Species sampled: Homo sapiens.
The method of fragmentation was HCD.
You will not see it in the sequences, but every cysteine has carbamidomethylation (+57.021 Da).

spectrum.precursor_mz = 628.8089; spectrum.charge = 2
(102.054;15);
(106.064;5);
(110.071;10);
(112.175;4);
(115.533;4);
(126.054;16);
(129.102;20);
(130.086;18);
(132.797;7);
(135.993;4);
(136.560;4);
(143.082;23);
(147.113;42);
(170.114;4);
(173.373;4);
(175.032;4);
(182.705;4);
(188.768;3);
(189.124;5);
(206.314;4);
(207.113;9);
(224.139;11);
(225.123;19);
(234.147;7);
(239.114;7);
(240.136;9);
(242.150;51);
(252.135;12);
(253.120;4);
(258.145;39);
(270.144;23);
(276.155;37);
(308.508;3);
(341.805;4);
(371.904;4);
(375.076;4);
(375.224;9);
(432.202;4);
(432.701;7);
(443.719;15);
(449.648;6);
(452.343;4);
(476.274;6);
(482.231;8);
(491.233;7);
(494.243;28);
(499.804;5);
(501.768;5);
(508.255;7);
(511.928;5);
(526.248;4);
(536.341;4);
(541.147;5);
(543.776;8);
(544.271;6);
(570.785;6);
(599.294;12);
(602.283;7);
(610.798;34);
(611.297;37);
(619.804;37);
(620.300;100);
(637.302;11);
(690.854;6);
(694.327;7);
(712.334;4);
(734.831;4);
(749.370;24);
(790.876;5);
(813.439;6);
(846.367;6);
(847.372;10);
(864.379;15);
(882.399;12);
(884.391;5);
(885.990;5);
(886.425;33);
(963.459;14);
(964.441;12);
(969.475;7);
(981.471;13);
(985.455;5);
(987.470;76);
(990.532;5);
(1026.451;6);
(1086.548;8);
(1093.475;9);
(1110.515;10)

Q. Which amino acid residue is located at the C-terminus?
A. The residue is lysine (K).

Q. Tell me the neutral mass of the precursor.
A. 1255.603 Da = 2 × (m/z − 1.00728).

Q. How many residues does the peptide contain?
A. The peptide is 11 residues long.

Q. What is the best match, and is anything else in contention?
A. [Acetyl]-QVTHEGSTVEK
Estimated probability: 99%
Alternative assignments: none

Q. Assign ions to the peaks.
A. y_1+ (147.113), y_2+ (276.155), y_3+ (375.224), y_4+ (476.274), y_7+ (749.370), y_8+ (886.425), y_8++ (443.719), y_9+ (987.470), y_9++ (494.243), y_10+ (1086.548), y_10++ (543.776), b_2+ (270.144), b_4+ (508.255), b_5+ (637.302), b_6+ (694.327), b_8+ (882.399), b_9+ (981.471), b_9++ (491.233), b_10+ (1110.515), y_1-H2O+ (129.102), y_1-NH3+ (130.086), y_2-H2O+ (258.145), y_9-H2O+ (969.475), b_2-H2O+ (252.135), b_2-NH3+ (253.120), b_8-H2O+ (864.379), b_8-H2O++ (432.701), b_9-H2O+ (963.459), b_9-NH3+ (964.441), b_9-H2O++ (482.231), b_10-NH3+ (1093.475), a_1+ (143.082), a_2+ (242.150), parent-H2O++ (619.804), parent-NH3++ (620.300), int TH (239.114), immonium E (102.054), immonium H (110.071)

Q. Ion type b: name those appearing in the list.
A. b2, b4, b5, b6, b8, b9 and b10.

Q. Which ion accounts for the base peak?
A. You are looking at parent-NH3++ at m/z 620.300, which corresponds to the whole peptide after loss of ammonia.

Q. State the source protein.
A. Immunoglobulin lambda-1 light chain (P0DOX8), residues 198 to 208; it is shared, with other genes numbering 5.

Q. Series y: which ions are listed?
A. y1, y2, y3, y4, y7, y8, y9 and y10.